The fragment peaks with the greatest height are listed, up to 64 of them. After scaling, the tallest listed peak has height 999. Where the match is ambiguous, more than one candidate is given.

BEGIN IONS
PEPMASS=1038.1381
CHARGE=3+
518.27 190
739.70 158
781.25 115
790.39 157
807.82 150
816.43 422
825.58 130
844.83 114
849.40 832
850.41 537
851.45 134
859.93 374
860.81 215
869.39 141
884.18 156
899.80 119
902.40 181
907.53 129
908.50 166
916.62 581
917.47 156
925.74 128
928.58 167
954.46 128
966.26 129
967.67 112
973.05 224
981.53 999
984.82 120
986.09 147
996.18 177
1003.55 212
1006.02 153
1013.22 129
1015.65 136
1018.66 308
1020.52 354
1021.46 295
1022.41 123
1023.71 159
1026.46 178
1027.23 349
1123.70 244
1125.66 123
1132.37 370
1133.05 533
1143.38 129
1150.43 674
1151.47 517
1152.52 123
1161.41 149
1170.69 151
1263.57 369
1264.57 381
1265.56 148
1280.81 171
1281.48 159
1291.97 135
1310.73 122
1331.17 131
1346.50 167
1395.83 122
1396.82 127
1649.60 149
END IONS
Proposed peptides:
1. QAIDDDC[Carbamidomethyl]NQTGQMTASLLDWPQATFASK (0.90)
PTMs: carbamidomethylation on C7
Formula: C131H202N36O48S2
Precursor error: +0.4 ppm
Matched intensity: 47%
Observed mass: 3111.392 Da
Order taken from the database: Q1-Q9, G11-Q12, M13-A15, S16-L17, P21-A23, F25-K28
Peak labels:
ion	m/z
y8	849.40
y10	1150.43
b17-H2O++	916.62
y8 M+1	850.41
y10 M+1	1151.47
b15-H2O++	816.43
b16-H2O++	859.93
b20++	1132.37
y11	1263.57
y19++	1027.23
b20-H2O++	1123.70
b18-H2O++	973.05
y9++	518.27
b23++	1280.81
b12	1346.50
y16++	884.18
b15	1649.60
b10	1161.41
b24++	1331.17
b15++	825.58
b10-H2O	1143.38
b17++	925.74
b25-H2O++	1395.83

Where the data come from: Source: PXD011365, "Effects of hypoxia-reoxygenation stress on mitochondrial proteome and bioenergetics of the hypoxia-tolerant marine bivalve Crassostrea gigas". Organism(s): Magallana gigas. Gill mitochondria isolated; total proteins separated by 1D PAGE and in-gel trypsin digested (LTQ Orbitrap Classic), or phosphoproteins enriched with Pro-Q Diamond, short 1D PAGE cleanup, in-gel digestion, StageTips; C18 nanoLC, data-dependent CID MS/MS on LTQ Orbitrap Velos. Conditions of this sample: material: gill mitochondria; extract: phosphoprotein-enriched mitochondrial proteins. The peptides result from digestion with trypsin. Fragments were measured at unit resolution, so match them within 0.5 m/z.